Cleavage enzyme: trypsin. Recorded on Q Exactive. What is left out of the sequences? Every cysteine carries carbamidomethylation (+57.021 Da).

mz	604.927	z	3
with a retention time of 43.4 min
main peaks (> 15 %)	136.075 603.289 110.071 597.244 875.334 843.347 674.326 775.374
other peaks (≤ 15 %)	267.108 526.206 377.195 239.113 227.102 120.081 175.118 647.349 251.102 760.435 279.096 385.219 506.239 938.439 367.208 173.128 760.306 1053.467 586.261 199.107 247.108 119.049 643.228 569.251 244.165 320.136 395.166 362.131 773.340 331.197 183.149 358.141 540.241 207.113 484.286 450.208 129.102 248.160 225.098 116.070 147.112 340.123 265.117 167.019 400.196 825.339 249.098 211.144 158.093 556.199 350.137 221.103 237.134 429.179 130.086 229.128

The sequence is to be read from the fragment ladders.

The precursor has m/z 604.927 and charge 3+, which gives a neutral mass of 1811.759 Da.

For the y series, read from the C-terminus and start from water plus a proton (19.018):
y1 175.118: +156.100 = R
y3 377.195: +202.077 = possibly A + M, or D + S, or T + T (order not shown)
y4 506.239: +129.044 = E
y5 603.289: +97.050 = P
y6 674.326: +71.037 = A
y7 775.374: +101.048 = T
y8 938.439: +163.065 = Y
y9 1053.467: +115.028 = D
Gap between the last y ion and the whole peptide (MH+): 759.30 = a stretch that the mass alone does not identify

b series (read from the N-terminus; start 1.007, a proton):
b2 267.108: +266.101 = possibly E + H (order not shown)
b ion 395.166: +128.058 = possibly Q, or A + G (order not shown)
b ion 526.206: +131.040 = M
b ion 597.244: +71.038 = A
b ion 760.306: +163.062 = Y
b ion 875.334: +115.028 = D

These singly charged ions give only part of the sequence: {266.101}{128.058}MAYDYTAPE{202.077}R.

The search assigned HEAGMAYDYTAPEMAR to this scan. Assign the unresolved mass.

HE accounts for the 266.101 gap (calc. 266.102).
AG accounts for the 128.058 gap (calc. 128.059).
MA accounts for the 202.077 gap (calc. 202.078).
The whole peptide comes to 1811.761 Da, against 1811.759 measured.

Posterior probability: 99%
Peak identities: H immonium = 110.071 | Y immonium = 136.075 | y1-NH3 = 158.093 | y1 = 175.118 | int PE-CO = 199.107 | int PE = 227.102 | y2-NH3 = 229.128 | a2 = 239.113 | int YT-H2O = 247.108 | b2-H2O = 249.098 | int YD-CO = 251.102 | int YT = 265.117 | b2 = 267.108 | int YD = 279.096 | b3-H2O = 320.136 | int PEM = 358.141 | y3 = 377.195 | b4 = 395.166 | int APEM = 429.179 | y4 = 506.239 | b5 = 526.206 | a6 = 569.251 | y5-NH3 = 586.261 | b6 = 597.244 | y5 = 603.289 | y6 = 674.326 | b7 = 760.306 | y7 = 775.374 | b8 = 875.334 | y8 = 938.439 | y9 = 1053.467
Likely co-fragmented peptide: SLSHDSTDPLLYVHTK [z=3] - y1 = 147.112 | y2 = 248.160 | y3 = 385.219 | y4 = 484.286 | b5 = 540.241 | y5 = 647.349 | y6 = 760.435 | b8 = 843.347